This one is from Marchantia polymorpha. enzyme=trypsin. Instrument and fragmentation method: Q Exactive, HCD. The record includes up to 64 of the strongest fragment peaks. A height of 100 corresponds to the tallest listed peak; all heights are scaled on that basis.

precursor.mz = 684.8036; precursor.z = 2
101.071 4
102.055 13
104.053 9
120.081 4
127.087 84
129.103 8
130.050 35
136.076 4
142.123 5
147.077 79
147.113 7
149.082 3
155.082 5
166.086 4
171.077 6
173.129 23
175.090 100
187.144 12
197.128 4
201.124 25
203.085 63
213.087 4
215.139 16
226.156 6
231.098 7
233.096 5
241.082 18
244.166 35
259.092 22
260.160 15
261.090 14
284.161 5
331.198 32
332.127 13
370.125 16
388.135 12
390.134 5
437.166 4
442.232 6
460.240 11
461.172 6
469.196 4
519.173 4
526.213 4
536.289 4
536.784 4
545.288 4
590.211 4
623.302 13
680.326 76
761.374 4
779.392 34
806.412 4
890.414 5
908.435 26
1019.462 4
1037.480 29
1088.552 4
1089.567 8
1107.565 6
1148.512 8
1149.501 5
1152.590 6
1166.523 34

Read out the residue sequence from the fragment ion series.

Precursor neutral mass is 1367.593 Da (m/z 684.8036, charge state 2+).

The y-ion series, read from the C-terminus, with a start of 19.018 (water plus a proton):
y1 147.113: +128.095 = K
y2 244.166: +97.053 = P
y3 331.198: +87.032 = S
y4 460.240: +129.042 = E
y5 623.302: +163.062 = Y
y6 680.326: +57.024 = G
y7 779.392: +99.066 = V
y8 908.435: +129.043 = E
y9 1037.480: +129.045 = E
y10 1166.523: +129.043 = E
Whole peptide (MH+) minus the last y ion: 202.08 = a gap that could be A + M, or D + S, or T + T

b ions in order from the N-terminus, measured from a proton (1.007):
b2 203.085: +202.078 = a gap that could be A + M, or D + S, or T + T
b3 332.127: +129.042 = E
b4 461.172: +129.045 = E
b5 590.211: +129.039 = E

Together the steps give [202.078 Da]EEEVGYESPK, with each open stretch written as its mass.

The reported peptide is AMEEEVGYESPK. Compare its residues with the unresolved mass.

AM weighs 202.078, for the gap of 202.078.
The whole peptide comes to 1367.591 Da, against 1367.593 measured.

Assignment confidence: 99%
Fragment ions: imm. E at 102.055, imm. M at 104.053, y1-H2O at 129.103, imm. Y at 136.076, y1 at 147.113, a2 at 175.090, b2 at 203.085, y2-H2O at 226.156, internal EE-CO at 231.098, internal ME-CO at 233.096, internal EE-H2O at 241.082, y2 at 244.166, internal EE at 259.092, internal ME at 261.090, y3 at 331.198, b3 at 332.127, internal EEE-H2O at 370.125, internal EEE at 388.135, internal MEE at 390.134, internal GYES at 437.166, y4-H2O at 442.232, y4 at 460.240, b4 at 461.172, internal MEEE at 519.173, b5 at 590.211, y5 at 623.302, y6 at 680.326, y7 at 779.392, y8 at 908.435, y9-H2O at 1019.462, y9 at 1037.480, y10-H2O at 1148.512, y10-NH3 at 1149.501, y10 at 1166.523